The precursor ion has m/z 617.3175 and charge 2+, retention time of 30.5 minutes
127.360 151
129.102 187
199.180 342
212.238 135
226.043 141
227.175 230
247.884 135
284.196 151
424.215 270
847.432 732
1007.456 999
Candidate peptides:
- LLGCPGELEFR: 0.90
Modified residues: none
Precursor mass error: -1.5 ppm
Bond coverage: 3 of 10
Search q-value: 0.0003
Protein match: Thioredoxin reductase (trxB, A0A4P9CCD3)
Location: 115-125
Matched peaks:
127.360 151 none
129.102 187 none
199.180 342 a2
212.238 135 none
226.043 141 none
227.175 230 b2
247.884 135 none
284.196 151 b3
424.215 270 y7^2
847.432 732 y7
1007.456 999 y9

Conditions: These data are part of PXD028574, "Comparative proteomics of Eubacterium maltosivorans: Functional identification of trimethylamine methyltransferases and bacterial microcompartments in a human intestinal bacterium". Species: Eubacterium maltosivorans. Protease used: trypsin. The spectra come from Orbitrap Exploris 480, and fragmentation was by HCD.